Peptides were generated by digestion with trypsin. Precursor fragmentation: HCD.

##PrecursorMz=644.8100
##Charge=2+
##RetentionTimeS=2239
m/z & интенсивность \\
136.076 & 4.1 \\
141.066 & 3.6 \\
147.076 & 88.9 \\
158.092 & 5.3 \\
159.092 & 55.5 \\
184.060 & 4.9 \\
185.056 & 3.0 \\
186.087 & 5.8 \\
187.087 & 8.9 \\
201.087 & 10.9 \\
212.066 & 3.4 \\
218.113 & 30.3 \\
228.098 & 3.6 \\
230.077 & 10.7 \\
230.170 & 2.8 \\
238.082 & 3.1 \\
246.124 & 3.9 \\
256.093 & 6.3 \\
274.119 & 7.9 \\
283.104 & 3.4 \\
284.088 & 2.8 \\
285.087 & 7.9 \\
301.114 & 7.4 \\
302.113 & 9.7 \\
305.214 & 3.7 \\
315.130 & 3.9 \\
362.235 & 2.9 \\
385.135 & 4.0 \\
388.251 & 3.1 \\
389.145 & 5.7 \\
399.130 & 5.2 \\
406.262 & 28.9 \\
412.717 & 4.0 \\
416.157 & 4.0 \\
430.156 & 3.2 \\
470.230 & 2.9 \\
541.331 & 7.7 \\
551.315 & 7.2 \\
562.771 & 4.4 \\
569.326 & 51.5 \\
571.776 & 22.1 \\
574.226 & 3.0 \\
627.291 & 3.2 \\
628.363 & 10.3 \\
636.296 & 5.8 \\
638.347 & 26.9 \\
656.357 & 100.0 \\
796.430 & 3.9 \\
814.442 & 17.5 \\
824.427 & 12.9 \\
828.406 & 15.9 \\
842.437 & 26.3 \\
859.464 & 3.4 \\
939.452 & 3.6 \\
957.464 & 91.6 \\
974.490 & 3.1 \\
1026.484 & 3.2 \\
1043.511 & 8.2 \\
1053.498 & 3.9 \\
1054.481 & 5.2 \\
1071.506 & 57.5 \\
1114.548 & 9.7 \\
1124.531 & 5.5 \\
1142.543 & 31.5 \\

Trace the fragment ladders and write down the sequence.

Neutral precursor mass: 1287.605 Da, from m/z 644.8100 at charge 2+.

b-ion ladder, read starting at the N-terminus, from a single proton (1.007):
b1 406.262: +405.255 = T with the terminal +304.21
b2 569.326: +163.064 = Y
b3 656.357: +87.031 = S
b4 842.437: +186.080 = W
b5 957.464: +115.027 = D
b6 1071.506: +114.042 = N
b7 1142.543: +71.037 = A
Step from the final b ion to the whole peptide (MH+ - H2O): 128.06 = Q

Answer: the peptide is [+304.2071]-TYSWDNAQ, with calculated mass 1287.606 Da.

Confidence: 99%
What each peak is: 136.076: imm. Y, 147.076: y1, 158.092: int NA-CO, 159.092: imm. W, 186.087: int NA, 201.087: y2-NH3, 218.113: y2, 230.077: int DN, 246.124: int SW-CO, 274.119: int SW, 301.114: int DNA, 302.113: int WD, 305.214: intact tag, 315.130: y3-NH3, 389.145: int SWD, 406.262: b1, 416.157: int WDN, 430.156: y4-NH3, 541.331: a2, 551.315: b2-H2O, 569.326: b2, 628.363: a3, 636.296: prec-NH3²⁺, 638.347: b3-H2O, 656.357: b3, 814.442: a4, 824.427: b4-H2O, 842.437: b4, 939.452: b5-H2O, 957.464: b5, 1043.511: a6, 1053.498: b6-H2O, 1054.481: b6-NH3, 1071.506: b6, 1114.548: a7, 1124.531: b7-H2O, 1142.543: b7